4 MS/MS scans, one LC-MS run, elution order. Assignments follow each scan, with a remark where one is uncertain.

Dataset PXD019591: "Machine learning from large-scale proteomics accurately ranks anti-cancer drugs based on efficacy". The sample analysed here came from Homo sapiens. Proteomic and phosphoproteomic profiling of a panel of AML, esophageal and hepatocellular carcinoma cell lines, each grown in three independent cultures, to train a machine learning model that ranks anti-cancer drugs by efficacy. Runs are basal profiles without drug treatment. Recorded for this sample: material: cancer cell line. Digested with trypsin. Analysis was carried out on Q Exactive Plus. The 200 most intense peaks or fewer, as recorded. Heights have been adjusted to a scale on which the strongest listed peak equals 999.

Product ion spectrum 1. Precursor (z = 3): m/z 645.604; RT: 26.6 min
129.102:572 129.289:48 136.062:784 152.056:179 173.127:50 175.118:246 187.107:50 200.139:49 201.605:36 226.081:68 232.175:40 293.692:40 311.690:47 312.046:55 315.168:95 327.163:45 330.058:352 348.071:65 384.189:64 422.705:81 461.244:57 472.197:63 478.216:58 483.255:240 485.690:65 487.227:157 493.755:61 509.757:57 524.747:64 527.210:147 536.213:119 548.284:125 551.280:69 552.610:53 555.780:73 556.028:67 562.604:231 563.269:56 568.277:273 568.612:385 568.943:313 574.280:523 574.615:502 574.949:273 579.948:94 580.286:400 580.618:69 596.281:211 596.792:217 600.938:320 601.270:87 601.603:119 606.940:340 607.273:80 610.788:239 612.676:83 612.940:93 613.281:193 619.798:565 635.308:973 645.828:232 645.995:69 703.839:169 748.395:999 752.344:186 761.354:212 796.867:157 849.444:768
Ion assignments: 175.118: y1+ +R, 461.244: y4+ +NAT, 548.284: y5+ +S, 635.308: y6+ +S, 748.395: y7+ +L, 849.444: y8+ +T, 493.755: y9++ +H, 200.139: b2+ +KA, 315.168: b3+ +D, 384.189: b4-H3PO4+, 483.255: b5-H3PO4+, 612.940: precursor-H3PO4+++
Top hit: KADS[+79.9663]VS[+79.9663]SNHTLSSNATR (confidence 0.45) or KADS[+79.9663]VSS[+79.9663]NHTLSSNATR (confidence 0.40) or KADSVS[+79.9663]S[+79.9663]NHTLSSNATR (confidence 0.10)
Protein: Neurotensin receptor type 1 (NTSR1, P30989) | Species: Homo sapiens

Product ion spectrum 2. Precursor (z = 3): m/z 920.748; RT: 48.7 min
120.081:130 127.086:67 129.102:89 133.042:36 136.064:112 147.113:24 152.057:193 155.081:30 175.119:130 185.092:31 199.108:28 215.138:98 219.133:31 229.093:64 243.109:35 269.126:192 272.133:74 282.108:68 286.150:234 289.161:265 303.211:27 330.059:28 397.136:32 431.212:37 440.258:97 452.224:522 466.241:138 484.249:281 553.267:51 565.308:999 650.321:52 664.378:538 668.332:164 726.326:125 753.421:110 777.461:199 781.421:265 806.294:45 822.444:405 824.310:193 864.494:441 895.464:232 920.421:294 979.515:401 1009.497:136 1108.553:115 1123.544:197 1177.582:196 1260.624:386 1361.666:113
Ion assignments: 175.119: y1+ +R, 289.161: y2+ +N, 452.224: y3+ +Y, 565.308: y4+ +L, 664.378: y5+ +V, 777.461: y6+ +L, 864.494: y7+ +S, 979.515: y8+ +D, 1108.553: y9+ +E, 286.150: b2+ +ER, 484.249: b4+ +PT, 668.332: b6+ +PS, 781.421: b7+ +L, 895.464: b8+ +N, 1009.497: b9+ +N, 1123.544: b10+ +N, 272.133: y2-NH3+, 1177.582: y10-H3PO4+, 269.126: b2-NH3+, 466.241: b4-H2O+, 650.321: b6-H2O+, 553.267: b10-H2O++, 753.421: a7+, 185.092: int(PS), 199.108: int(PT), 229.093: int(NN), 133.042: immonium C(cam)
Top hit: ERPTPSLNNNC[+57.0215]TTS[+79.9663]EDSLVLYNR (confidence 0.75) or ERPTPSLNNNC[+57.0215]T[+79.9663]TSEDSLVLYNR (confidence 0.15) or ERPTPSLNNNC[+57.0215]TT[+79.9663]SEDSLVLYNR (confidence 0.10)
Protein: Bifunctional glutamate/proline--tRNA ligase (EPRS1, P07814) | Species: Homo sapiens

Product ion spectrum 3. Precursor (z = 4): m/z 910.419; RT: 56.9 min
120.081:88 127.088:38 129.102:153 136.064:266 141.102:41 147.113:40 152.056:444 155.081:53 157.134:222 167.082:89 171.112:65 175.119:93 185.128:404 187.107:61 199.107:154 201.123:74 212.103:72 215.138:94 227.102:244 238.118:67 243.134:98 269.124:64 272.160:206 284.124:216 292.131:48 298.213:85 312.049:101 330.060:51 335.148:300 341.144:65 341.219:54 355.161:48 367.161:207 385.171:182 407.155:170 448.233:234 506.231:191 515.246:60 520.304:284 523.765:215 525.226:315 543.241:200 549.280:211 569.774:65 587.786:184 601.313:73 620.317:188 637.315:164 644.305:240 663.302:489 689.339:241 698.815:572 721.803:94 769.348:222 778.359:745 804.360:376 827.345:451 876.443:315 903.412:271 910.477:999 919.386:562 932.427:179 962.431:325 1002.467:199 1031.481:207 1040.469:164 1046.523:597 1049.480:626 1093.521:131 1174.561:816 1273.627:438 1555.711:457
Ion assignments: 175.119: y1+ +R, 335.148: y2+ +C[+57.0215], 448.233: y3+ +I, 549.280: y4+ +T, 620.317: y5+ +A, 721.803: y13++, 827.345: y16++ +PGG, 185.128: b2+ +LA, 272.160: b3+ +S, 932.427: b11+, 1174.561: b13+ +LE, 1273.627: b14+ +V, 689.339: y6-H3PO4+, 804.360: y7-H3PO4+, 919.386: y8-H3PO4+, 644.305: y12-H3PO4++, 1555.711: y16-H3PO4+, 778.359: y16-H3PO4++, 1049.480: y22-H3PO4++, 157.134: a2+, 127.088: int(PG-CO), 155.081: int(PG), 171.112: int(GL), 199.107: int(PE-CO), 212.103: int(PGG), 215.138: int(TL), 227.102: int(PE), 243.134: int(LE), 269.124: int(PGGG), 284.124: int(PEG), 355.161: int(APEG), 385.171: int(PEGT), 543.241: int(PEGTSA)
Top hit: LASPSGSTSSGLEVVAPEGTSAPGGGPGTLDDS[+79.9663]ATIC[+57.0215]R (confidence 0.90)
Mods: phosphorylation on S33 and carbamidomethylation on C37 | Protein: Transcription intermediary factor 1-beta (TRIM28, Q13263) | Species: Homo sapiens | Stretches of unproven order: L1-A2, P4-G11, L12-E13, V15-A22, P23-G25, G26-S33

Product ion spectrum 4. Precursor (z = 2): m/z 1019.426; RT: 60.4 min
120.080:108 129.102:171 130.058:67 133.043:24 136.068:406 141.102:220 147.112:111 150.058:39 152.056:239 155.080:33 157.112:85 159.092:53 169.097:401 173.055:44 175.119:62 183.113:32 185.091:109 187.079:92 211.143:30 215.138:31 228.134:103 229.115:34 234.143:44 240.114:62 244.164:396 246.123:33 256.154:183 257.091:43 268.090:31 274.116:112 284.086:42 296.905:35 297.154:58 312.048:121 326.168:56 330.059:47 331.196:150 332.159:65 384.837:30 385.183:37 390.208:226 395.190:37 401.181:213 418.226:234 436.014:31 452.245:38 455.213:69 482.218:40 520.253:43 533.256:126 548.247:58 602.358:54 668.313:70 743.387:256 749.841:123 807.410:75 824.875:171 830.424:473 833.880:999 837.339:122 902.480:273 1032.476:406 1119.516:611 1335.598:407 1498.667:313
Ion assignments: 147.112: y1+ +K, 244.164: y2+ +P, 331.196: y3+ +S, 418.226: y4+ +S, 533.256: y5+ +D, 743.387: y7+ +PL, 830.424: y8+ +S, 1032.476: y10+ +SD, 1119.516: y11+ +S, 274.116: b2+ +WS, 129.102: y1-H2O+, 1335.598: y13-H3PO4+, 1498.667: y14-H3PO4+, 749.841: y14-H3PO4++, 833.880: y16-H3PO4++, 246.123: a2+, 141.102: int(PA-CO), 169.097: int(PA), 185.091: int(SP), 211.143: int(PL), 229.115: int(LD), 326.168: int(PLD), 332.159: int(PAY), 120.080: immonium F, 159.092: immonium W
Top hit: WSPAYS[+79.9663]FSSDSPLDSSPK (confidence 0.99)
Mods: phosphorylation on S6 | Protein: Diacylglycerol lipase-beta (DAGLB, Q8NCG7) | Species: Homo sapiens | Stretches of unproven order: W1-S2, P3-F7, S9-D10, P12-L13